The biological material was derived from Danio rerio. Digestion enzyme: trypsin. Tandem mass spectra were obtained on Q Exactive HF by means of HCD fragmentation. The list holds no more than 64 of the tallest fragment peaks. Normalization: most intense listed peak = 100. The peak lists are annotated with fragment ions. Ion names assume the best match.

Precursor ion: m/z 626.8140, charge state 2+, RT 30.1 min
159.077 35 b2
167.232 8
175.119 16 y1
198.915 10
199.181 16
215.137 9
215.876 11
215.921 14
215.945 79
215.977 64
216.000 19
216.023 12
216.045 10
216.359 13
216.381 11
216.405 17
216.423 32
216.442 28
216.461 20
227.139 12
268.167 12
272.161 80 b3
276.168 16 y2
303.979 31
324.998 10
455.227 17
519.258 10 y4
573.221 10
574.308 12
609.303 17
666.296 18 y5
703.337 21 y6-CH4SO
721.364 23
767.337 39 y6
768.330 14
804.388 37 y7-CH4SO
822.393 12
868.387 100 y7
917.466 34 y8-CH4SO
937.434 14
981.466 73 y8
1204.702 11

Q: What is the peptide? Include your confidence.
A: SAILTTM[Oxidation]NETR, almost certain, 99%

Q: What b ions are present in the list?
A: b2 and b3.

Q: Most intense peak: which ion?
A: Peak m/z 868.387 -> y7: the last 7 residues (TTMNETR), charge 1+.

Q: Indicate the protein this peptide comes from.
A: Isocitrate dehydrogenase [NAD] subunit, mitochondrial (idh3g, F1QZA4), residues 348 to 358.